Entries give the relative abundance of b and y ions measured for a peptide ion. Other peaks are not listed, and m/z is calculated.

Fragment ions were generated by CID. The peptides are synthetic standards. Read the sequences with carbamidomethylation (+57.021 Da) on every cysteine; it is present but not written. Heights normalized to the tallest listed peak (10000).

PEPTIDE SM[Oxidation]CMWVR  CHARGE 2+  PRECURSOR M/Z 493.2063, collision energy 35
mz 175.119 int 1199 assignment y1
mz 235.075 int 1866 assignment b2
mz 274.187 int 1663 assignment y2
mz 296.157 int 34 assignment y4^2
mz 376.173 int 356 assignment y5^2
mz 395.105 int 1074 assignment b3
mz 449.690 int 1479 assignment y6^2
mz 460.267 int 2795 assignment y3
mz 526.146 int 661 assignment b4
mz 591.307 int 2063 assignment y4
mz 712.225 int 803 assignment b5
mz 751.338 int 10000 assignment y5
mz 811.294 int 1239 assignment b6
mz 898.373 int 27 assignment y6

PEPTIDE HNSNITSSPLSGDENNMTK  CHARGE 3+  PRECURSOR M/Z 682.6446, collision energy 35
mz 227.096 int 74 assignment b4^2
mz 247.126 int 35 assignment y4^2
mz 248.160 int 1028 assignment y2
mz 252.109 int 149 assignment b2
mz 283.638 int 82 assignment b5^2
mz 304.147 int 61 assignment y5^2
mz 334.162 int 1094 assignment b6^2
mz 339.141 int 23 assignment b3
mz 368.668 int 524 assignment y6^2
mz 379.201 int 960 assignment y3
mz 421.194 int 405 assignment b8^2
mz 426.182 int 231 assignment y7^2
mz 453.184 int 883 assignment b4
mz 469.720 int 1715 assignment b9^2
mz 493.244 int 991 assignment y4
mz 498.209 int 3667 assignment y9^2
mz 526.262 int 4229 assignment b10^2
mz 554.751 int 382 assignment y10^2
mz 566.268 int 3699 assignment b5
mz 569.778 int 7925 assignment b11^2
mz 598.289 int 1183 assignment b12^2
mz 603.277 int 10000 assignment y11^2
mz 607.287 int 2659 assignment y5
mz 646.793 int 2345 assignment y12^2
mz 655.802 int 3794 assignment b13^2
mz 667.316 int 2678 assignment b6
mz 690.309 int 223 assignment y13^2
mz 720.323 int 974 assignment b14^2
mz 736.329 int 2507 assignment y6
mz 740.833 int 1392 assignment y14^2
mz 754.348 int 1321 assignment b7
mz 777.345 int 1277 assignment b15^2
mz 834.366 int 1594 assignment b16^2
mz 841.380 int 7891 assignment b8
mz 851.356 int 3154 assignment y7
mz 854.396 int 158 assignment y16^2
mz 897.912 int 54 assignment y17^2
mz 908.378 int 8032 assignment y8
mz 938.433 int 276 assignment b9
mz 954.934 int 139 assignment y18^2
mz 995.410 int 3633 assignment y9
mz 1051.517 int 1274 assignment b10
mz 1108.494 int 361 assignment y10
mz 1138.549 int 242 assignment b11
mz 1195.570 int 38 assignment b12
mz 1205.547 int 2203 assignment y11
mz 1292.579 int 275 assignment y12
mz 1310.597 int 37 assignment b13

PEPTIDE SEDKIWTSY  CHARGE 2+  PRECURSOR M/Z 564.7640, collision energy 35
mz 182.081 int 3567 assignment y1
mz 217.082 int 2756 assignment b2
mz 230.606 int 5 assignment b4^2
mz 269.113 int 5420 assignment y2
mz 287.148 int 23 assignment b5^2
mz 332.109 int 801 assignment b3
mz 370.161 int 4663 assignment y3
mz 380.187 int 77 assignment b6^2
mz 399.213 int 67 assignment y6^2
mz 430.711 int 286 assignment b7^2
mz 456.727 int 590 assignment y7^2
mz 460.204 int 3904 assignment b4
mz 474.227 int 2942 assignment b8^2
mz 521.248 int 377 assignment y8^2
mz 556.240 int 2659 assignment y4
mz 573.288 int 5195 assignment b5
mz 669.324 int 1508 assignment y5
mz 759.367 int 10000 assignment b6
mz 797.419 int 1116 assignment y6
mz 860.415 int 7095 assignment b7
mz 912.446 int 9644 assignment y7
mz 947.447 int 8413 assignment b8
mz 1041.489 int 41 assignment y8

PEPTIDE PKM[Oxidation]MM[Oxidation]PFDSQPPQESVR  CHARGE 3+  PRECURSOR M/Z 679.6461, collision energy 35
mz 226.155 int 181 assignment b2
mz 252.619 int 18 assignment b4^2
mz 274.187 int 66 assignment y2
mz 309.664 int 73 assignment y5^2
mz 326.137 int 22 assignment b5^2
mz 358.190 int 519 assignment y6^2
mz 361.219 int 381 assignment y3
mz 373.190 int 44 assignment b3
mz 406.717 int 7378 assignment y7^2
mz 448.197 int 238 assignment b7^2
mz 490.262 int 333 assignment y4
mz 504.231 int 197 assignment b4
mz 505.711 int 1678 assignment b8^2
mz 514.262 int 249 assignment y9^2
mz 549.227 int 535 assignment b9^2
mz 613.256 int 6143 assignment b10^2
mz 618.321 int 366 assignment y5
mz 645.310 int 117 assignment y11^2
mz 651.266 int 1528 assignment b5
mz 661.783 int 867 assignment b11^2
mz 693.836 int 590 assignment y12^2
mz 710.309 int 31 assignment b12^2
mz 715.373 int 2003 assignment y6
mz 748.319 int 133 assignment b6
mz 767.354 int 196 assignment y13^2
mz 812.426 int 10000 assignment y7
mz 832.874 int 64 assignment y14^2
mz 882.375 int 94 assignment b15^2
mz 895.387 int 183 assignment b7
mz 906.392 int 87 assignment y15^2
mz 931.910 int 101 assignment b16^2
mz 940.485 int 260 assignment y8
mz 970.439 int 88 assignment y16^2
mz 1010.414 int 970 assignment b8
mz 1027.517 int 738 assignment y9
mz 1097.446 int 232 assignment b9
mz 1142.544 int 289 assignment y10
mz 1225.505 int 2115 assignment b10
mz 1289.612 int 4 assignment y11
mz 1386.665 int 16 assignment y12

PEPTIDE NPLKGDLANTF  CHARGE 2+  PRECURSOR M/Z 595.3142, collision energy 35
mz 166.086 int 3 assignment y1
mz 212.103 int 482 assignment b2
mz 267.134 int 2000 assignment y2
mz 313.169 int 6 assignment b6^2
mz 325.187 int 1370 assignment b3
mz 369.711 int 48 assignment b7^2
mz 381.177 int 972 assignment y3
mz 405.229 int 156 assignment b8^2
mz 433.224 int 67 assignment y8^2
mz 452.214 int 490 assignment y4
mz 453.282 int 1953 assignment b4
mz 462.251 int 910 assignment b9^2
mz 510.303 int 156 assignment b5
mz 512.775 int 10000 assignment b10^2
mz 538.293 int 2028 assignment y10^2
mz 565.298 int 473 assignment y5
mz 625.330 int 686 assignment b6
mz 680.325 int 83 assignment y6
mz 737.346 int 1024 assignment y7
mz 738.414 int 2324 assignment b7
mz 809.452 int 3257 assignment b8
mz 865.441 int 1581 assignment y8
mz 923.495 int 3210 assignment b9
mz 978.525 int 384 assignment y9
mz 1024.542 int 801 assignment b10
mz 1075.578 int 45 assignment y10

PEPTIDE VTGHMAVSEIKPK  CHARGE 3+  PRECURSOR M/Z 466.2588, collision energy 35
mz 147.113 int 224 assignment y1
mz 201.123 int 1946 assignment b2
mz 243.176 int 693 assignment y4^2
mz 244.166 int 484 assignment y2
mz 258.145 int 91 assignment b3
mz 299.144 int 741 assignment b6^2
mz 307.697 int 152 assignment y5^2
mz 348.679 int 369 assignment b7^2
mz 351.213 int 2620 assignment y6^2
mz 372.261 int 993 assignment y3
mz 392.195 int 599 assignment b8^2
mz 395.204 int 758 assignment b4
mz 400.747 int 585 assignment y7^2
mz 456.716 int 6909 assignment b9^2
mz 485.345 int 1477 assignment y4
mz 501.786 int 573 assignment y9^2
mz 513.258 int 222 assignment b10^2
mz 526.244 int 378 assignment b5
mz 570.316 int 784 assignment y10^2
mz 577.305 int 272 assignment b11^2
mz 597.281 int 1763 assignment b6
mz 598.826 int 10000 assignment y11^2
mz 614.387 int 1339 assignment y5
mz 625.832 int 397 assignment b12^2
mz 649.350 int 6001 assignment y12^2
mz 696.350 int 1328 assignment b7
mz 701.419 int 2018 assignment y6
mz 783.382 int 253 assignment b8
mz 800.488 int 242 assignment y7
mz 871.525 int 205 assignment y8
mz 912.424 int 342 assignment b9
mz 1002.565 int 167 assignment y9
mz 1025.508 int 288 assignment b10

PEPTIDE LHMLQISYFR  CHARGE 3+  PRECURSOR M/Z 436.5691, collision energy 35
mz 175.119 int 63 assignment y1
mz 243.129 int 356 assignment y3^2
mz 248.141 int 37 assignment b4^2
mz 251.150 int 546 assignment b2
mz 286.645 int 3667 assignment y4^2
mz 312.170 int 4136 assignment b5^2
mz 322.187 int 2147 assignment y2
mz 343.187 int 2441 assignment y5^2
mz 368.712 int 6211 assignment b6^2
mz 382.191 int 179 assignment b3
mz 407.216 int 132 assignment y6^2
mz 412.228 int 7451 assignment b7^2
mz 485.251 int 7002 assignment y3
mz 493.760 int 523 assignment b8^2
mz 495.275 int 701 assignment b4
mz 529.279 int 117 assignment y8^2
mz 567.294 int 84 assignment b9^2
mz 572.283 int 10000 assignment y4
mz 597.808 int 24 assignment y9^2
mz 623.333 int 5054 assignment b5
mz 685.367 int 3184 assignment y5
mz 736.417 int 1996 assignment b6
mz 813.425 int 16 assignment y6
mz 823.449 int 170 assignment b7
mz 986.513 int 3 assignment b8

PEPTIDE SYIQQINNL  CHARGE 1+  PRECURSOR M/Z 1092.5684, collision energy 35
mz 360.188 int 141 assignment y3
mz 364.187 int 343 assignment b3
mz 473.272 int 313 assignment y4
mz 492.245 int 729 assignment b4
mz 601.330 int 2274 assignment y5
mz 620.304 int 3608 assignment b5
mz 729.389 int 3108 assignment y6
mz 733.388 int 10000 assignment b6
mz 842.473 int 2043 assignment y7
mz 847.431 int 3101 assignment b7
mz 961.474 int 6831 assignment b8
mz 1005.536 int 65 assignment y8

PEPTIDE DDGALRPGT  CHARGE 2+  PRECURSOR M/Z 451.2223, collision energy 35
mz 177.087 int 30 assignment y2
mz 231.061 int 1555 assignment b2
mz 272.166 int 141 assignment y5^2
mz 274.140 int 5576 assignment y3
mz 288.083 int 1724 assignment b3
mz 307.685 int 9 assignment y6^2
mz 336.195 int 552 assignment y7^2
mz 359.120 int 5625 assignment b4
mz 363.182 int 106 assignment b7^2
mz 391.693 int 61 assignment b8^2
mz 393.709 int 182 assignment y8^2
mz 430.241 int 6079 assignment y4
mz 472.204 int 2482 assignment b5
mz 543.325 int 10000 assignment y5
mz 614.362 int 663 assignment y6
mz 628.305 int 5640 assignment b6
mz 671.383 int 2981 assignment y7
mz 725.358 int 16 assignment b7
mz 782.379 int 130 assignment b8
mz 786.410 int 7 assignment y8

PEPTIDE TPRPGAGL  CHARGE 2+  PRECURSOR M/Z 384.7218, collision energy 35
mz 132.102 int 1521 assignment y1
mz 189.123 int 3774 assignment y2
mz 199.108 int 735 assignment b2
mz 226.634 int 202 assignment b4^2
mz 255.145 int 136 assignment b5^2
mz 260.160 int 308 assignment y3
mz 285.672 int 60 assignment y6^2
mz 290.664 int 521 assignment b6^2
mz 317.182 int 104 assignment y4
mz 319.174 int 3481 assignment b7^2
mz 334.198 int 10000 assignment y7^2
mz 355.209 int 4097 assignment b3
mz 414.235 int 6226 assignment y5
mz 452.262 int 107 assignment b4
mz 509.283 int 847 assignment b5
mz 570.336 int 3059 assignment y6
mz 580.320 int 7114 assignment b6
mz 637.342 int 5728 assignment b7
mz 667.389 int 1699 assignment y7

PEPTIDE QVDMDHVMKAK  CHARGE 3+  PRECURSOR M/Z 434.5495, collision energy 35
mz 147.113 int 252 assignment y1
mz 218.150 int 207 assignment y2
mz 228.134 int 873 assignment b2
mz 239.146 int 91 assignment y4^2
mz 288.681 int 374 assignment y5^2
mz 343.161 int 458 assignment b3
mz 346.245 int 317 assignment y3
mz 357.210 int 4214 assignment y6^2
mz 363.647 int 1112 assignment b6^2
mz 413.182 int 4456 assignment b7^2
mz 414.723 int 8091 assignment y7^2
mz 477.285 int 1783 assignment y4
mz 478.702 int 474 assignment b8^2
mz 480.244 int 4736 assignment y8^2
mz 537.757 int 10000 assignment y9^2
mz 542.749 int 831 assignment b9^2
mz 576.354 int 1022 assignment y5
mz 578.268 int 3169 assignment b10^2
mz 587.291 int 1329 assignment y10^2
mz 589.229 int 289 assignment b5
mz 713.413 int 200 assignment y6
mz 828.440 int 56 assignment y7
mz 956.396 int 33 assignment b8

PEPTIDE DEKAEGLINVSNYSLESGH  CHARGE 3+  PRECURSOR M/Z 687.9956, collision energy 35
mz 213.098 int 228 assignment y2
mz 215.090 int 43 assignment y4^2
mz 245.077 int 260 assignment b2
mz 287.129 int 51 assignment b5^2
mz 300.130 int 1323 assignment y3
mz 315.148 int 101 assignment y6^2
mz 315.640 int 101 assignment b6^2
mz 372.182 int 301 assignment b7^2
mz 373.172 int 426 assignment b3
mz 396.680 int 291 assignment y7^2
mz 429.173 int 3367 assignment y4
mz 444.209 int 484 assignment b4
mz 453.701 int 708 assignment y8^2
mz 485.746 int 3254 assignment b9^2
mz 497.217 int 1542 assignment y9^2
mz 535.280 int 5947 assignment b10^2
mz 542.257 int 2903 assignment y5
mz 546.751 int 1500 assignment y10^2
mz 573.251 int 1587 assignment b5
mz 578.796 int 1995 assignment b11^2
mz 603.773 int 2288 assignment y11^2
mz 629.289 int 7690 assignment y6
mz 630.273 int 3198 assignment b6
mz 635.817 int 2346 assignment b12^2
mz 660.315 int 3616 assignment y12^2
mz 716.857 int 377 assignment y13^2
mz 717.349 int 5806 assignment b13^2
mz 743.357 int 4688 assignment b7
mz 745.368 int 1175 assignment y14^2
mz 760.865 int 1327 assignment b14^2
mz 792.352 int 4290 assignment y7
mz 809.889 int 782 assignment y15^2
mz 817.407 int 2861 assignment b15^2
mz 845.408 int 490 assignment y16^2
mz 856.441 int 4082 assignment b8
mz 881.928 int 3704 assignment b16^2
mz 906.395 int 4207 assignment y8
mz 909.455 int 861 assignment y17^2
mz 925.444 int 1370 assignment b17^2
mz 953.955 int 654 assignment b18^2
mz 970.484 int 2983 assignment b9
mz 973.976 int 168 assignment y18^2
mz 993.427 int 10000 assignment y9
mz 1069.552 int 1353 assignment b10
mz 1092.496 int 889 assignment y10
mz 1156.584 int 341 assignment b11
mz 1206.539 int 1139 assignment y11
mz 1270.627 int 154 assignment b12
mz 1319.623 int 28 assignment y12
mz 1433.691 int 12 assignment b13
mz 1489.728 int 9 assignment y14
mz 1520.723 int 18 assignment b14
mz 1618.771 int 4 assignment y15